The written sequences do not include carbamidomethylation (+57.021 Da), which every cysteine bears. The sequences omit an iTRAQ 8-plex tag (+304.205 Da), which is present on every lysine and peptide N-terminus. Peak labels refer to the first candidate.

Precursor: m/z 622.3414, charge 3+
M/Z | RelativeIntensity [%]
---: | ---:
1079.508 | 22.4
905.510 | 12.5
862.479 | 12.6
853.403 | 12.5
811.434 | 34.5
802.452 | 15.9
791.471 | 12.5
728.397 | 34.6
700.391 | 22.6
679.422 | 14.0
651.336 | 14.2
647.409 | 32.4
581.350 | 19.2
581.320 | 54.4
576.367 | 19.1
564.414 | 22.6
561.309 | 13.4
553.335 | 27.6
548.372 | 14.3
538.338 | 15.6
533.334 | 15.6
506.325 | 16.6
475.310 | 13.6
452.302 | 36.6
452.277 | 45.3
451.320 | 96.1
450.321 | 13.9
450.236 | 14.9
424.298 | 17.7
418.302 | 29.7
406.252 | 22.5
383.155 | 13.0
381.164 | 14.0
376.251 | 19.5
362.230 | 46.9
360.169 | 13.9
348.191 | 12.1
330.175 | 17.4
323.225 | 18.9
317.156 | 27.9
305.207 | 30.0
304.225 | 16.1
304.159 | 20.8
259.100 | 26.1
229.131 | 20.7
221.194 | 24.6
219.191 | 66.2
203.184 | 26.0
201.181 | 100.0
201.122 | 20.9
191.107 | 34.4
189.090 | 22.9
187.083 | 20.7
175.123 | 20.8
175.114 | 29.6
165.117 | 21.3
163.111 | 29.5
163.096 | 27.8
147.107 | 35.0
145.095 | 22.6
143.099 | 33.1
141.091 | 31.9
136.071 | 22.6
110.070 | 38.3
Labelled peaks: [(451.32, "y1"), (581.32, "b2"), (452.28, "b1"), (728.40, "b3"), (811.43, "b4-H2O"), (553.34, "a2"), (700.39, "a3"), (679.42, "y3")]
Match: FEFTLDEDLK (99%)
Modifications: only the fixed ones
Calculated monoisotopic mass: 1864.0080 Da
Precursor mass error: -3.0 ppm
Explained intensity: 20%
Backbone bonds with an ion: 5 of 9

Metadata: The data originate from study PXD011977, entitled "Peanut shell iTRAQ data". This sample is of Arachis hypogaea origin. Experimental condition: run type: fraction series; material: shell; extract: high-pH reversed-phase peptide fraction; itraq channels: mixed treatment conditions. Proteolysis was carried out with trypsin. Measured on TripleTOF 5600.